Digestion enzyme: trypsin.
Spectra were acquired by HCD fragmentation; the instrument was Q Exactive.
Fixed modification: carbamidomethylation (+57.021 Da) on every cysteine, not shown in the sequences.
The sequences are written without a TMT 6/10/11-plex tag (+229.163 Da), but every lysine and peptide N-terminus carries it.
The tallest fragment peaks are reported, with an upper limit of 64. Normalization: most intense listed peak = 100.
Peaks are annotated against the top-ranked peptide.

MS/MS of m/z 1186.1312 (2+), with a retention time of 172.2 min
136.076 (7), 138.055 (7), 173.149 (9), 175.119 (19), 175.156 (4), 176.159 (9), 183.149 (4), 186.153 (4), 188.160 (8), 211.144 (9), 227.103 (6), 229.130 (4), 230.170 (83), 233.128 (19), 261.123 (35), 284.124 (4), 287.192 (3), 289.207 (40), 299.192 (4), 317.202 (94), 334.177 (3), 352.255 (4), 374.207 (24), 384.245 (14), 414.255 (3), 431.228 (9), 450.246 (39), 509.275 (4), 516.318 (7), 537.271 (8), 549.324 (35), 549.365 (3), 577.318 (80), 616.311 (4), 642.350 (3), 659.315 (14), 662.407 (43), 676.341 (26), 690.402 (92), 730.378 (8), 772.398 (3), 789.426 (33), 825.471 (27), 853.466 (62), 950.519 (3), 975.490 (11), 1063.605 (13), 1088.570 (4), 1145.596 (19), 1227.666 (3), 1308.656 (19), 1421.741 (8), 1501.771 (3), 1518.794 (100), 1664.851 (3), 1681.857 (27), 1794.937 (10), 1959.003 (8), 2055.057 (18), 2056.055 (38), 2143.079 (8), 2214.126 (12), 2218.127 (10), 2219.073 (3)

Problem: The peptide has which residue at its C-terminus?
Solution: Arginine (R)

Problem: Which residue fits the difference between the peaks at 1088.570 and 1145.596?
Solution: The interval measures 57.026 and matches glycine (G), residue mass 57.021.

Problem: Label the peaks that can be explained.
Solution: y1 (175.119); y4 (450.246); y6 (676.341); y7 (789.426); y9 (975.490); y10 (1088.570); y11 (1145.596); y12 (1308.656); y13 (1421.741); y14 (1518.794); y15 (1681.857); y16 (1794.937); y18 (2055.057); b1 (317.202); b2 (414.255); b3 (577.318); b4 (690.402); b5 (853.466); b6 (950.519); b7 (1063.605); y2-17 (229.130); y6-17 (659.315); y7-17 (772.398); y14-17 (1501.771); a1 (289.207); a3 (549.324); a4 (662.407); a5 (825.471); PL-28 internal (183.149); PL internal (211.144); PQ(deam) internal (227.103); PY-28 internal (233.128); PY internal (261.123); PQ(deam)G internal (284.124); LYG internal (334.177); PYL internal (374.207); PLYG internal (431.228); PYLY internal (537.271); imm Y (136.076); cleaved tag (230.170); y18 M+1 (2056.055)

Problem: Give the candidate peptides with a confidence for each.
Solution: SPYLYPLYGLGELPQ(deam)GFAR
Assignment confidence: 0.98

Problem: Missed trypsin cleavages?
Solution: No.

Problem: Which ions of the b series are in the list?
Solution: b1, b2, b3, b4, b5, b6 and b7.

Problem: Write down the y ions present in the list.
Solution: y1, y4, y6, y7, y9, y10, y11, y12, y13, y14, y15, y16 and y18.

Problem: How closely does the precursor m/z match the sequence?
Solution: Calc. m/z 1186.1304, error +0.7 ppm.